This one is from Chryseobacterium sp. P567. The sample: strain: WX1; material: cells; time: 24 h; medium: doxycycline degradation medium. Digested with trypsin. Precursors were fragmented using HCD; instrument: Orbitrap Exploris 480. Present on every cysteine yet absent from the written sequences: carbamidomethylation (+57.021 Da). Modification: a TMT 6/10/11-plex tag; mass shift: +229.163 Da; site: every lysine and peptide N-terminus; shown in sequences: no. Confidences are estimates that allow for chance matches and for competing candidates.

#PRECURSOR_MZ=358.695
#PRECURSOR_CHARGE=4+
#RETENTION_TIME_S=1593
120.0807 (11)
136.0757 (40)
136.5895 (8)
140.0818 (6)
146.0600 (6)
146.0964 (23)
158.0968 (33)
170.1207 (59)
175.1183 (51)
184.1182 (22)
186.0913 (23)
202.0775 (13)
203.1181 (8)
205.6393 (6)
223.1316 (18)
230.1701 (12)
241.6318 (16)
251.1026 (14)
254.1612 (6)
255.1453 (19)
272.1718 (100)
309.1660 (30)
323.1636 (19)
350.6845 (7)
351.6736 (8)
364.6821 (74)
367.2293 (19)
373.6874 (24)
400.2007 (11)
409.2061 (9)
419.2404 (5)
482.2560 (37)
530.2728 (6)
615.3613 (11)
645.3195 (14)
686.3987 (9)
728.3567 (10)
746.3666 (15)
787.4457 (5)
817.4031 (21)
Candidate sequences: {"HDYTALT[Dehydrated]FPR": "85%"}
PTMs: dehydration on T7 | Elemental formula: C64[13C]4H99N16[15N]O17 | Monoisotopic mass: 1430.7509 Da | Share of listed intensity explained: 69% | Order taken from the database: L6-T7
What each peak is: 120.0807 [immonium F], 136.0757 [immonium Y], 136.5895 [y2(2+)], 175.1183 [y1], 184.1182 [b1(2+)], 230.1701 [intact tag], 241.6318 [b2(2+)], 254.1612 [y2-H2O], 255.1453 [y2-NH3], 272.1718 [y2], 323.1636 [b3(2+)], 364.6821 [b4-H2O(2+)], 367.2293 [b1], 373.6874 [b4(2+)], 400.2007 [b5-H2O(2+)], 409.2061 [b5(2+)], 419.2404 [y3], 482.2560 [b2], 615.3613 [y5], 645.3195 [b3], 686.3987 [y6], 728.3567 [b4-H2O], 746.3666 [b4], 787.4457 [y7], 817.4031 [b5]